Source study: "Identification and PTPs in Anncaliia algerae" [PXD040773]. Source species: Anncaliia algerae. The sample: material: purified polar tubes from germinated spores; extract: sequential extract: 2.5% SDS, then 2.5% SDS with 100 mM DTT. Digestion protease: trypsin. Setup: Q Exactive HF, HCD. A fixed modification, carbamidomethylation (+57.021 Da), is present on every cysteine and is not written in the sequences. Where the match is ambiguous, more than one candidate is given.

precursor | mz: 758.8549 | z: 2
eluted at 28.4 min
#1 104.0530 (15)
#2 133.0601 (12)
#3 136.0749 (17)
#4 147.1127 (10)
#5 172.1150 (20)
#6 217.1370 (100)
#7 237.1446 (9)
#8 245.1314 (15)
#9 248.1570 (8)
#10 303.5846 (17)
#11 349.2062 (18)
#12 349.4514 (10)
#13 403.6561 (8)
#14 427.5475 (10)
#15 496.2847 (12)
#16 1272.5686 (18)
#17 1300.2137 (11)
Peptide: MIDCDSSVLFTTK
Confidence: 0.90
Mods: only the fixed ones
Theoretical neutral mass: 1515.6949 Da
Explained intensity: 63%
Bond coverage: 5 of 12
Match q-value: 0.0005
Source protein: acetate--CoA ligase (H312_00033, A0A059F595)
Position in protein: 50-62
Species: Anncaliia algerae
Neutral mass: 1515.695 Da
Labelled peaks: 104.0530 immonium M, 147.1127 y1, 217.1370 a2, 245.1314 b2, 248.1570 y2, 349.2062 y3, 496.2847 y4, 1272.5686 y11